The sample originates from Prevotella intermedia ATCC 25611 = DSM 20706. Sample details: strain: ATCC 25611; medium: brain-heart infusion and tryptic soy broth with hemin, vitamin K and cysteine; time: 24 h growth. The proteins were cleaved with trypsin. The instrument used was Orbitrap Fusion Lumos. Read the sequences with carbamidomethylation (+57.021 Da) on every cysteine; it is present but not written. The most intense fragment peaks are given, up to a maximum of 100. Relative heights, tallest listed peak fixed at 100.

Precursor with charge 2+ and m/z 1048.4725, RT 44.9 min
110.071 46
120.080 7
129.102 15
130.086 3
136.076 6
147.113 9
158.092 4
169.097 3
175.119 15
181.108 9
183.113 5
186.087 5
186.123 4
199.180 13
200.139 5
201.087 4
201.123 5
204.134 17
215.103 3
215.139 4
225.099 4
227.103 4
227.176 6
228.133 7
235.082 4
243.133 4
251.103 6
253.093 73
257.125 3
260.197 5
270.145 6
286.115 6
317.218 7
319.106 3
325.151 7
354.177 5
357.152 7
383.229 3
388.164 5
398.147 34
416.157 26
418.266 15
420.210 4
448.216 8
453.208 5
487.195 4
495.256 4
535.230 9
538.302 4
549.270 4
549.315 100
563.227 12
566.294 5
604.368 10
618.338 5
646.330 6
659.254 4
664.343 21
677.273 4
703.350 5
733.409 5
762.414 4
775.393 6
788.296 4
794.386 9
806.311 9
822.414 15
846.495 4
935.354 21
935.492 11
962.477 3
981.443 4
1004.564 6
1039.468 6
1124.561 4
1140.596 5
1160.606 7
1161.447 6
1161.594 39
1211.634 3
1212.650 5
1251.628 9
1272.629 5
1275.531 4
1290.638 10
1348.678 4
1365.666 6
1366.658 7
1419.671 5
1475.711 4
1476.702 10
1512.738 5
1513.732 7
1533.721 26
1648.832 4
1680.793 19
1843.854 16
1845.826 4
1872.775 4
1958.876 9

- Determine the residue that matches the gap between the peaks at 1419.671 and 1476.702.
  A gap of 57.031 fits glycine (G), residue mass 57.021.

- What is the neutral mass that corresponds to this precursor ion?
  Evaluating 2 × (m/z − 1.00728) gives 2094.930 Da.

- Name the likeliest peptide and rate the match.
  HDYFGGEEPEIGTN[Deamidated]GFGLR - 0.99

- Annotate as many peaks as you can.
  m/z 549.32: y5
m/z 253.09: b2
m/z 110.07: imm H
m/z 1161.59: y11
m/z 398.15: b3-18
m/z 1533.72: y15
m/z 416.16: b3
m/z 664.34: y6
m/z 935.35: b8
m/z 1680.79: y16
m/z 1843.85: y17
m/z 175.12: y1
m/z 822.41: y8
m/z 563.23: b4
m/z 935.49: y9
m/z 1476.70: y14
m/z 1290.64: y12
m/z 806.31: b7
m/z 1958.88: y18
m/z 535.23: a4
m/z 120.08: imm F
m/z 136.08: imm Y
m/z 1161.45: b10
m/z 1039.47: parent-18^2
m/z 1419.67: y13
m/z 1272.63: y12-18
m/z 388.16: a3
m/z 227.10: int. EP
m/z 235.08: b2-18
m/z 659.25: b6-18
m/z 158.09: y1-17
m/z 788.30: b7-18
m/z 215.14: int. EI-28
m/z 225.10: a2
m/z 243.13: int. EI
m/z 677.27: b6

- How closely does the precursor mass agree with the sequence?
  m/z calculated: 1048.4714. Resulting error: +1.0 ppm.